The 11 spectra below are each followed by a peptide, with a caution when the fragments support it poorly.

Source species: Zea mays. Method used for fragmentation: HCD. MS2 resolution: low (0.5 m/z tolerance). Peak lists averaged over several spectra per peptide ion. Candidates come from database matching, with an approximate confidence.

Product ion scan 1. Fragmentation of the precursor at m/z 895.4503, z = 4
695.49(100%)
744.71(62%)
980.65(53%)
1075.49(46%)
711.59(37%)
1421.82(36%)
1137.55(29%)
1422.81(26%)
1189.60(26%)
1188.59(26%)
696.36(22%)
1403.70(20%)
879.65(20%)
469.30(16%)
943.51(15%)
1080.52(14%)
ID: RPVSTDAPITVHDVMPTGPDAPDEHIILDENVK, probability 0.90
Annotation: b9(2+) = 469.30; b13(2+) = 695.49; y12(2+) = 711.59; b14(2+) = 744.71; b25(3+) = 879.65; y8 = 943.51; y18(2+) = 980.65; y9 = 1080.52; b11 = 1137.55; y12-H2O = 1403.70; y12 = 1421.82; y12 isotope = 1422.81

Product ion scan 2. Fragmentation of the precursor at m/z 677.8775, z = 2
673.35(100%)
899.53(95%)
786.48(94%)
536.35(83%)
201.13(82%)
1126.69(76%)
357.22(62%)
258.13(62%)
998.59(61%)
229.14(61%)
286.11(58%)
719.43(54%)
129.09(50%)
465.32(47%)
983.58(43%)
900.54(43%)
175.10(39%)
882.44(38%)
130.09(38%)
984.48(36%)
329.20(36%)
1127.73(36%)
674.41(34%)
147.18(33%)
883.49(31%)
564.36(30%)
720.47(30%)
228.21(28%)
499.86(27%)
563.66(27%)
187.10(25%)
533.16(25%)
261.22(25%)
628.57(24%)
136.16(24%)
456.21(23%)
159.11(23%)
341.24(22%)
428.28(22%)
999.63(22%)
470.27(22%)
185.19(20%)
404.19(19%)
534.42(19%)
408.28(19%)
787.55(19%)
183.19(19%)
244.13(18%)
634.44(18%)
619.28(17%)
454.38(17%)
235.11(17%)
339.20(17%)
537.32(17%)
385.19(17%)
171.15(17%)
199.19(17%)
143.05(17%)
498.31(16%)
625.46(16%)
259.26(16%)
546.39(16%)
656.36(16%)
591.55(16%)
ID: VEGAVLLHAGFGGK, probability 0.99
Annotation: y1-H2O = 129.09; y1 = 147.18; y2-NH3 = 187.10; a2 = 201.13; b2 = 229.14; y3-NH3 = 244.13; a3 = 258.13; y3 = 261.22; b3 = 286.11; a4 = 329.20; b4-H2O = 339.20; b4 = 357.22; y4 = 408.28; a5 = 428.28; b5 = 456.21; y5 = 465.32; y10(2+) = 499.86; y6 = 536.35; y6 isotope = 537.32; y13(2+) = 628.57; y7-NH3 = 656.36; y7 = 673.35; y7 isotope = 674.41; y8 = 786.48; y8 isotope = 787.55; y9 = 899.53; y9 isotope = 900.54; y10 = 998.59; y10 isotope = 999.63; y12 = 1126.69; y12 isotope = 1127.73

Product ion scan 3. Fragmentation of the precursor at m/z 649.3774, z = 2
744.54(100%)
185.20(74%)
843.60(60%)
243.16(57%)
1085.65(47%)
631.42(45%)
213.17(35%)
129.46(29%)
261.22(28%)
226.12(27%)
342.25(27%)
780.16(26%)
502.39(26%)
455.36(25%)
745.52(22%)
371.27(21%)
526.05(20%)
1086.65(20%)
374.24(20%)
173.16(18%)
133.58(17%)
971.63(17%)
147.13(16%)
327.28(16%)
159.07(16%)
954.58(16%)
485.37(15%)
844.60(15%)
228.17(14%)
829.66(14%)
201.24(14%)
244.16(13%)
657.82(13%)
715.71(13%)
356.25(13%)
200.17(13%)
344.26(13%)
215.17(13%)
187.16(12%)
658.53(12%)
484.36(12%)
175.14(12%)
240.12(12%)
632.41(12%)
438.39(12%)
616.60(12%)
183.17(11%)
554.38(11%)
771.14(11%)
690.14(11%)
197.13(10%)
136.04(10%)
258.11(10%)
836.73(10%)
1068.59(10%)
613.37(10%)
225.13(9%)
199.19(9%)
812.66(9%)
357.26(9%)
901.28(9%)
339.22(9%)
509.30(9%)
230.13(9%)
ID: VLNQVIEQLNK, probability 0.99
Annotation: y1 = 147.13; a2 = 185.20; b2 = 213.17; y2-H2O = 243.16; y2 = 261.22; b3 = 327.28; y3 = 374.24; b4-NH3 = 438.39; b4 = 455.36; y4-H2O = 484.36; y4-NH3 = 485.37; y4 = 502.39; b5 = 554.38; y5-H2O = 613.37; y5 = 631.42; y5 isotope = 632.41; y6 = 744.54; y6 isotope = 745.52; y7 = 843.60; y7 isotope = 844.60; y8-NH3 = 954.58; y8 = 971.63; y9 = 1085.65; y9 isotope = 1086.65

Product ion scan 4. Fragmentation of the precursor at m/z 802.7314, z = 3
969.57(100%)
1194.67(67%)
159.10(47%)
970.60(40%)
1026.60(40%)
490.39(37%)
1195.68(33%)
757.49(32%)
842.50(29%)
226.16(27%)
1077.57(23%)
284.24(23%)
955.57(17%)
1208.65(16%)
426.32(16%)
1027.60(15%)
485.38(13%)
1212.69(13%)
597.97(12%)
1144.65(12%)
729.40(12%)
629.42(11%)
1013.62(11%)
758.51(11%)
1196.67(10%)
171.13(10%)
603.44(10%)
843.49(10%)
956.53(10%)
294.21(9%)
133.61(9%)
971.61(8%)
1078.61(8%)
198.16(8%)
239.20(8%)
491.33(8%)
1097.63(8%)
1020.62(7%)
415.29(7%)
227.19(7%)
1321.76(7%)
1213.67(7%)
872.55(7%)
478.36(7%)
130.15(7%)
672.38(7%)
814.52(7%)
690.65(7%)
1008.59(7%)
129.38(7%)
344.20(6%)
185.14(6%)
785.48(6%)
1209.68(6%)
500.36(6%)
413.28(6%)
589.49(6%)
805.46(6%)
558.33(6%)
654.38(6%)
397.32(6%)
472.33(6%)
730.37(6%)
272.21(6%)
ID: SSHTSTAGLLAWPQPDGAASQAPR, probability 0.99
Annotation: imm(W) = 159.10; y2 = 272.21; a3 = 284.24; b3-H2O = 294.21; b4 = 413.28; a5 = 472.33; b10(2+) = 478.36; y10(2+) = 485.38; b5 = 500.36; y5 = 558.33; y12(2+) or b12-H2O(2+) = 597.97; y6 = 629.42; b7-H2O = 654.38; b7 = 672.38; b8 = 729.40; b8 isotope = 730.37; y8 = 757.49; y8 isotope = 758.51; a9 = 814.52; b9 = 842.50; b9 isotope = 843.49; y9 = 872.55; b10 = 955.57; b10 isotope = 956.53; y10 = 969.57; y10 isotope = 970.60; b11-H2O = 1008.59; b11 = 1026.60; b11 isotope = 1027.60; y11 = 1097.63; y12 = 1194.67; y12 isotope = 1195.68; b12 = 1212.69; b12 isotope = 1213.67

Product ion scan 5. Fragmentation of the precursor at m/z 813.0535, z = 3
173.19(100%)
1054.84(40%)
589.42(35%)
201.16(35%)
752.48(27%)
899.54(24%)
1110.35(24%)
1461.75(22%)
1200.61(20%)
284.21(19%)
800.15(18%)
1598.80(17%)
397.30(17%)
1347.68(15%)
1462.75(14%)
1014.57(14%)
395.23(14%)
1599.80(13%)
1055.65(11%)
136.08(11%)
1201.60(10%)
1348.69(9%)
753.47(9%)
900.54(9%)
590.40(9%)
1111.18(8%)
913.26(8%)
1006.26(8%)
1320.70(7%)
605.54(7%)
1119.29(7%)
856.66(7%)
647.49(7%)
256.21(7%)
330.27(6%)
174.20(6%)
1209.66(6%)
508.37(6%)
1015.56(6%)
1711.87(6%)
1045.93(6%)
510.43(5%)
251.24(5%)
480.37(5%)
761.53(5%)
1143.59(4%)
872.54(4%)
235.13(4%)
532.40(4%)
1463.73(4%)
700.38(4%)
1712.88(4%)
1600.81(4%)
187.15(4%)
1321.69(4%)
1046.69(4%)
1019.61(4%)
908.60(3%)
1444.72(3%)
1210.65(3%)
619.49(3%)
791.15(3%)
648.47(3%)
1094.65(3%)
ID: TVEPWLLHNFGEDFYGEEVR, probability 0.99
Annotation: imm(Y) = 136.08; a2 = 173.19; b2 = 201.16; y2-H2O = 256.21; b3 = 330.27; y4 = 532.40; y5 = 589.42; y5 isotope = 590.40; b10(2+) = 619.49; y6 = 752.48; y6 isotope = 753.47; y13(2+) = 800.15; y14(2+) = 856.66; y7 = 899.54; y7 isotope = 900.54; y15(2+) = 913.26; y16(2+) = 1006.26; y8 = 1014.57; y8 isotope = 1015.56; y17(2+) = 1054.84; y18-H2O(2+) = 1110.35; y18(2+) = 1119.29; y9 = 1143.59; y10 = 1200.61; y10 isotope = 1201.60; y11 = 1347.68; y11 isotope = 1348.69; y12-NH3 = 1444.72; y12 = 1461.75; y12 isotope = 1462.75; y13 = 1598.80; y13 isotope = 1599.80; y14 = 1711.87; y14 isotope = 1712.88

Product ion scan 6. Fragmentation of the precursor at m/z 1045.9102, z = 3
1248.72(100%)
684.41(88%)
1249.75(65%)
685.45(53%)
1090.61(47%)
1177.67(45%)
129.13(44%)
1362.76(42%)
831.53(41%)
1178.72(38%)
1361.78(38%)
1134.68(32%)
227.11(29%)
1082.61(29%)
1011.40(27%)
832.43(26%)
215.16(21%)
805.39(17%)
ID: RPGADVGPVATLLIGSAAGAIASSATFPLEVAR, probability 0.60; another sequence or form, probability 0.40
Annotation: a1 = 129.13; y6 = 684.41; y7 = 831.53; y10 = 1090.61; b12 = 1134.68; y11 = 1177.67; y11 isotope = 1178.72; y12 = 1248.72; y12 isotope = 1249.75; y13 = 1361.78

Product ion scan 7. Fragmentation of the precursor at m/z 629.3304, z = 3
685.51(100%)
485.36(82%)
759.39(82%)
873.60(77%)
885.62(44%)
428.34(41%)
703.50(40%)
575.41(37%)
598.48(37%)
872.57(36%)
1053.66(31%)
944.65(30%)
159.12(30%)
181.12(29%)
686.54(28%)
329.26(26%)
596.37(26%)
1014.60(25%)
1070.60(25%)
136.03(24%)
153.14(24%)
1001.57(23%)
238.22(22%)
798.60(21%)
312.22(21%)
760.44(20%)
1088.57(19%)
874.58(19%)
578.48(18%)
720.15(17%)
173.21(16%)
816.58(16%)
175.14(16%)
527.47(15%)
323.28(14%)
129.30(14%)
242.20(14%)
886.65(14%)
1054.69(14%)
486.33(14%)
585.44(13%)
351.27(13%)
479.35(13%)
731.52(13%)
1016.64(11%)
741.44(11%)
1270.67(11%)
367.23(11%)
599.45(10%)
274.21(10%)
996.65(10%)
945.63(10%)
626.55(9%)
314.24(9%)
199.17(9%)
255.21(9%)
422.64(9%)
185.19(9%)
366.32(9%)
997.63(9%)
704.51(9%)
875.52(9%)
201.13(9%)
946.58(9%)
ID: SAAHGTAYIESLSLGVGPR, probability 0.99
Annotation: imm(Y) = 136.03; b2 = 159.12; y1 = 175.14; y2-NH3 = 255.21; y3-NH3 = 312.22; y3 = 329.26; b4 = 367.23; y4 = 428.34; y5 = 485.36; y5 isotope = 486.33; b7 = 596.37; y6 = 598.48; y6 isotope = 599.45; y7 = 685.51; y7 isotope = 686.54; b8-H2O = 741.44; b8 = 759.39; y8 = 798.60; b9 = 872.57; y9 = 885.62; y9 isotope = 886.65; y10-H2O = 996.65; b10 = 1001.57; y10 = 1014.60; b11-H2O = 1070.60; b11 = 1088.57; b13-H2O = 1270.67

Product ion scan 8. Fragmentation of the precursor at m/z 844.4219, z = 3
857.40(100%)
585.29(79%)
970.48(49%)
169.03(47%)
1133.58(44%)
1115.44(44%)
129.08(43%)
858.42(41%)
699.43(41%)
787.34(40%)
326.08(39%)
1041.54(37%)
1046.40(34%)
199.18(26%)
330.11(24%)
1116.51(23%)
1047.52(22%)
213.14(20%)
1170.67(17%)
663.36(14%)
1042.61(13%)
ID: VLQDQFDAESVEEALASNPVELK, probability 0.90
Annotation: y1-H2O = 129.08; b2 = 213.14; y5 = 585.29; y6 = 699.43; y8 = 857.40; y8 isotope = 858.42; y9 = 970.48; y10 = 1041.54; y10 isotope = 1042.61; b9 = 1046.40; b9 isotope = 1047.52; b10-H2O = 1115.44; b10-H2O isotope = 1116.51; b10 = 1133.58; y11 = 1170.67

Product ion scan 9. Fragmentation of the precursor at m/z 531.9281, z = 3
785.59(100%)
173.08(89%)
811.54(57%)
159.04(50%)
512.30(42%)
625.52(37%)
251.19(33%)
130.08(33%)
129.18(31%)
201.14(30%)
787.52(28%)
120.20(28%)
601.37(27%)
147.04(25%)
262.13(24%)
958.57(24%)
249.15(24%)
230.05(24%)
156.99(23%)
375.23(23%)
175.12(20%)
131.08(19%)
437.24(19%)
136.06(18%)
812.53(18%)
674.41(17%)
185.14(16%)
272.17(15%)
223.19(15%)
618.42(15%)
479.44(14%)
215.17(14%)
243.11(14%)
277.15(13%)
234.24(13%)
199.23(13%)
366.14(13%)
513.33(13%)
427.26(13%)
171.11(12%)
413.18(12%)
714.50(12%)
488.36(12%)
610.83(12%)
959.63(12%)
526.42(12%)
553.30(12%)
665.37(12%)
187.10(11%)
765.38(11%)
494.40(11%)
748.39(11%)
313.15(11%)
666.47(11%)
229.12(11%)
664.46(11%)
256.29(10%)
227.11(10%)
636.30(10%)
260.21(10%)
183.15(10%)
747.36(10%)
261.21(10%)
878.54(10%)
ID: TGTNN[Deamidated]FFWIHLDK, probability 0.90; TGTN[Deamidated]NFFWIHLDK, probability 0.10
Positional isomers that this scan does not fully resolve.
Annotation under the best match: imm(F) = 120.20; y1-H2O = 129.18; y1-NH3 = 130.08; y1 = 147.04; b3 = 260.21; y2 = 262.13; y5(2+) = 313.15; y3 = 375.23; y4 = 512.30; y4 isotope = 513.33; y8(2+) = 553.30; y5 = 625.52; b6 = 636.30; y12(2+) = 747.36; b7-H2O = 765.38; y6 = 811.54; y6 isotope = 812.53; y7 = 958.57; y7 isotope = 959.63

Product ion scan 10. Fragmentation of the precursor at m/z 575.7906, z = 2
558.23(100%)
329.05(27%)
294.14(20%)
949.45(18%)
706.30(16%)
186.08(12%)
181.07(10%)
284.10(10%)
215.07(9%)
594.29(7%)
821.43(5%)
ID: SNENLVEAFK, probability 0.90
Annotation: y2 = 294.14; b5 = 558.23; y6 = 706.30; y8 = 949.45

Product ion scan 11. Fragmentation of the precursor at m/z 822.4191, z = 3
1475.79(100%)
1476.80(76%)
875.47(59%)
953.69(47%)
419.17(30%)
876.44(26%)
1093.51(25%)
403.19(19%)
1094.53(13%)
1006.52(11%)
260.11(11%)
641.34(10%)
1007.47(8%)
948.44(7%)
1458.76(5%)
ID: VNC[Carbamidomethyl]VSPYAVPTALSMPHLPQGAR, probability 0.90
Annotation: y11(3+) = 403.19; y6 = 641.34; y8 = 875.47; y8 isotope = 876.44; y18(2+) = 953.69; y9 = 1006.52; y9 isotope = 1007.47; y10 = 1093.51; y10 isotope = 1094.53; y14-NH3 = 1458.76; y14 = 1475.79; y14 isotope = 1476.80